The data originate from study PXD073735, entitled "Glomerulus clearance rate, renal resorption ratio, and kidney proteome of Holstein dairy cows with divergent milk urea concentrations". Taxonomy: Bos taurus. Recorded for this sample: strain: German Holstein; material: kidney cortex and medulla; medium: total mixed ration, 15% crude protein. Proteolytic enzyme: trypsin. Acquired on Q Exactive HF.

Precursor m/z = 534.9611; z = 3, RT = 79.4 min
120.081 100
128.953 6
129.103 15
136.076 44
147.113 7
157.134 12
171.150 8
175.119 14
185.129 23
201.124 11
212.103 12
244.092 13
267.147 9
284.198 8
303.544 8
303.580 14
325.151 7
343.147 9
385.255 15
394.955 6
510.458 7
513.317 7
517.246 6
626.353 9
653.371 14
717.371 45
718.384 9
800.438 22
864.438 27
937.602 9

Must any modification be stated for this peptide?
Yes, the peptide has oxidation on M10.

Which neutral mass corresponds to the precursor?
Result 1601.861 Da; calc: (m/z − 1.00728) × 3.

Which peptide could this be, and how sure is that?
LAVVDQLFGM(+15.99)QPIR
Confidence: 0.99
Could also be: nothing close

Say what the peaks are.
120.081 is immonium F, 157.134 is a2, 175.119 is y1, 185.129 is b2, 244.092 is DQ internal, 284.198 is b3, 385.255 is y3, 513.317 is y4, 626.353 is b6, 653.371 is y6-CH4SO, 717.371 is y6, 800.438 is y7-CH4SO, 864.438 is y7

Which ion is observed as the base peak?
Ion immonium F is the peak at m/z 120.081: the immonium ion of phenylalanine.

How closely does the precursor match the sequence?
Error in ppm: +0.9 (calculated m/z 534.9606).

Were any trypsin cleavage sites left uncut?
The peptide contains none.